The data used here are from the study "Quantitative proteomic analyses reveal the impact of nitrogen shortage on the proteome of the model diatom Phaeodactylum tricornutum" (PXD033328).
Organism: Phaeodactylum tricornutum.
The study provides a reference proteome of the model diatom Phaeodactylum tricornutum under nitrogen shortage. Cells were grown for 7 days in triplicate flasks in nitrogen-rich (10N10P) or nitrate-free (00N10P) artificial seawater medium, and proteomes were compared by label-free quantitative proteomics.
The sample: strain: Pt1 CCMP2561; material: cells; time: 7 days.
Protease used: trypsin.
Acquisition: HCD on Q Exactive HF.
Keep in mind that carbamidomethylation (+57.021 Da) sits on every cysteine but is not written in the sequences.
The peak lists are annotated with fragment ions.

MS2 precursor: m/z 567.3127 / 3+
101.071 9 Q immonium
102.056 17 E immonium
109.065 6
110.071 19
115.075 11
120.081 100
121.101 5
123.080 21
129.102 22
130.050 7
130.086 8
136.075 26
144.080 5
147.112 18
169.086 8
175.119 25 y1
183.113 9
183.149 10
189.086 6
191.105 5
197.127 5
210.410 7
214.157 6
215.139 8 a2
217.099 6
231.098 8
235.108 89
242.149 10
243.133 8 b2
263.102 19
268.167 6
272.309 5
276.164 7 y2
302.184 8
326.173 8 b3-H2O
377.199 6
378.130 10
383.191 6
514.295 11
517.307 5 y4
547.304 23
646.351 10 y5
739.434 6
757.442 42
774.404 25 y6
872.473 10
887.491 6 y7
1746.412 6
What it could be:
- LETEVQLLQEQITR, probability 90%
Calculated monoisotopic mass: 1698.9152 Da | Mass error: +0.6 ppm | Backbone bonds with an ion: 7 of 13 | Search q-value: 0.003 | Neutral mass: 1698.916 Da